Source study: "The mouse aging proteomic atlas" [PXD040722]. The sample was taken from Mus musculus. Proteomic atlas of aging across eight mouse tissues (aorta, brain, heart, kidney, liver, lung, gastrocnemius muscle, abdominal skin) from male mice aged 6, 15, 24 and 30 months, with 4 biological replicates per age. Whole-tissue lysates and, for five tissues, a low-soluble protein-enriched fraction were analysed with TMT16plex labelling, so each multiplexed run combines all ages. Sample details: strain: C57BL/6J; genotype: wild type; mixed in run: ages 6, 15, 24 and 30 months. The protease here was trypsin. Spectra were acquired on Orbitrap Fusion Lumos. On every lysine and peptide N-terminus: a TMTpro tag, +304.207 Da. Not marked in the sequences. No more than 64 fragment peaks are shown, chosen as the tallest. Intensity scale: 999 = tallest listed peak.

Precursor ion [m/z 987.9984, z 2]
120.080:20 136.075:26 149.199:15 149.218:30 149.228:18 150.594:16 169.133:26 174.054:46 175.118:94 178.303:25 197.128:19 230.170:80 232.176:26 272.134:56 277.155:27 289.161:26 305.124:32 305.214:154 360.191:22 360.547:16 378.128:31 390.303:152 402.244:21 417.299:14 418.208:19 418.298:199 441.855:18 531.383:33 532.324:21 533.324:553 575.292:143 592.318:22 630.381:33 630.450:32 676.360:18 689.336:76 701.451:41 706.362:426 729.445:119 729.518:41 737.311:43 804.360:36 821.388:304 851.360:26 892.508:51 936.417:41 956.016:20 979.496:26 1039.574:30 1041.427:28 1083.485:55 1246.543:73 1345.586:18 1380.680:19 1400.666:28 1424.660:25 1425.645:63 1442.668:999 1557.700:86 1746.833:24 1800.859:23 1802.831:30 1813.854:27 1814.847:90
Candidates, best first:
- IDPVYFDDNW[Trp->Kynurenin]LNR (90%)
PTMs: oxidation to kynurenine on W10; Species: Mus musculus; Precursor neutral mass: 1973.982 Da; Stretches of unproven order: none
Peaks accounted for:
ion	m/z
immonium F	120.08
immonium Y	136.08
internal PV-CO	169.13
y1+	175.12
internal PV	197.13
y2-NH3+	272.13
y2+	289.16
internal NW[Trp->Kynurenin]	305.12
whole tag	305.21
internal PVY	360.19
internal FDD	378.13
a1+	390.30
y3+	402.24
internal NW[Trp->Kynurenin]L	418.21
b1+	418.30
b2+	533.32
y4-NH3+	575.29
y4+	592.32
b3+	630.38
y5-NH3+	689.34
a4+	701.45
y5+	706.36
b4+	729.45
internal PVYFDD	737.31
y6-NH3+	804.36
y6+	821.39
b5+	892.51
y7+	936.42
p-NH3++	979.50
b6+	1039.57
y8+	1083.49
y9+	1246.54
y11-H2O+	1424.66
y11-NH3+	1425.65
y11+	1442.67
y12+	1557.70
b12+	1800.86